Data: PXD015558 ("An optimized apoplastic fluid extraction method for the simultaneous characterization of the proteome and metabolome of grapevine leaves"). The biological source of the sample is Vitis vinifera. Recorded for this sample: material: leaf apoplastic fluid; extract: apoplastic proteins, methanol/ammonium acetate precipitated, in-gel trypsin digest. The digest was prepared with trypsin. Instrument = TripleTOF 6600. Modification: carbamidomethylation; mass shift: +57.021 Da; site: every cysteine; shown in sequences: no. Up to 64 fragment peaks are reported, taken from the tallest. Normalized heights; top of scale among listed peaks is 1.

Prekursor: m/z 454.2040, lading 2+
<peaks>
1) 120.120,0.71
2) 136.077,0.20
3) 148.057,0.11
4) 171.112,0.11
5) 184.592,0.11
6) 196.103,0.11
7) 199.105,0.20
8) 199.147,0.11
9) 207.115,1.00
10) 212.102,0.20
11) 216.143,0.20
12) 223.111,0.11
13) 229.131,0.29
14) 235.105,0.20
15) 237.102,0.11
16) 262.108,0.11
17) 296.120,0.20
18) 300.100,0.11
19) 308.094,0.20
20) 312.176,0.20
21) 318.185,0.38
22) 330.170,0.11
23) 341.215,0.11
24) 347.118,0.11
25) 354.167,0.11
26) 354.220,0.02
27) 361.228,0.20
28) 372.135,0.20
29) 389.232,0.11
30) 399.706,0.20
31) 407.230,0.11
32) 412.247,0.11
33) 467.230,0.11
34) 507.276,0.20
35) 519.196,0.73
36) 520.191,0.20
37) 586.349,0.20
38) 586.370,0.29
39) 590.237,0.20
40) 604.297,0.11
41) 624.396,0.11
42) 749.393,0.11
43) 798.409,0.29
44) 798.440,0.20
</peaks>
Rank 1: IGFAPGGCE (confidence 99%)
Elemental formula: C39H58N10O13S
Calculated mass: 906.3906 Da
Error: +3.2 ppm
Bonds covered: 5 of 8
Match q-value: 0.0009
Observed mass: 906.393 Da
Order taken from the database: I1-G2, P5-G7
What each peak is:
148.06,y1
171.11,b2
212.10,int PGG
308.09,y2
318.19,b3
347.12,y3-H2O
361.23,a4
372.14,int PGGC
389.23,b4
519.20,y5
520.19,y5 13C
590.24,y6